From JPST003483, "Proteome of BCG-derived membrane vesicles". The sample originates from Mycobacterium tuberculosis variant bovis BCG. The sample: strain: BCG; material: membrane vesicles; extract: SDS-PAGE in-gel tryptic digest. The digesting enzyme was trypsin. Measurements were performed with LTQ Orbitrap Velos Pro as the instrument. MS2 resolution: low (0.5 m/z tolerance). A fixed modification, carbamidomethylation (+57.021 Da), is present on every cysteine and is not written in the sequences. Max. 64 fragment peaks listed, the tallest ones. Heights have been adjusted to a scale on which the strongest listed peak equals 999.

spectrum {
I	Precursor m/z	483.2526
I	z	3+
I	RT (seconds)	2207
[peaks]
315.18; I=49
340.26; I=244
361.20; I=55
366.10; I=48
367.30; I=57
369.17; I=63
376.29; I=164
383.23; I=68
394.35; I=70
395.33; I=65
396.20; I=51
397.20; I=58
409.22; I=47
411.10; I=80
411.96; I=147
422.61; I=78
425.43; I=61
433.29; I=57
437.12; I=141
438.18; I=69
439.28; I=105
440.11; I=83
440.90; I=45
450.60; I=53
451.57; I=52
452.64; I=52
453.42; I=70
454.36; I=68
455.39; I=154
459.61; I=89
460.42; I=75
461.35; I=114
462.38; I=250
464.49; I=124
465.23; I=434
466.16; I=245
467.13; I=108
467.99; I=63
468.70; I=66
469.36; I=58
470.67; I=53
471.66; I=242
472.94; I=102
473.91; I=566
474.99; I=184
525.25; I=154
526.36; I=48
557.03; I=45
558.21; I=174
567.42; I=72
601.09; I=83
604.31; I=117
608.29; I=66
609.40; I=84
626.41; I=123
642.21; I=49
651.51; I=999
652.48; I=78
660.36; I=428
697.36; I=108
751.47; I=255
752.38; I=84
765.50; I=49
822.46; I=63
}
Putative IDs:
1) GAADPLTAFDQLTK | secure
Mods: none | Elemental formula: C64H102N16O22 | Precursor mass error: +0.4 ppm | Intensity explained: 43% | Backbone bonds with an ion: 9 of 13 | Source protein: UPF0603 protein Rv2345 (Rv2345, P9WFJ5) | Location: 479-492 | Organism: Mycobacterium tuberculosis | Precursor neutral mass: 1446.736 Da | Stretches of unproven order: G1-A2, A3-D4, P5-L6, D10-Q11
Ions assigned:
b4 315.18
b8-H2O²⁺ 340.26
y3 361.20
y6²⁺ 376.29
y7²⁺ 411.96
y8²⁺ 462.38
b6 525.25
b6 iso1 526.36
y10²⁺ 567.42
b12²⁺ 601.09
y5 604.31
b7-H2O 608.29
b7 626.41
b13²⁺ 651.51
y12²⁺ 660.36
b8 697.36
y6 751.47
y6 iso1 752.38
y7 822.46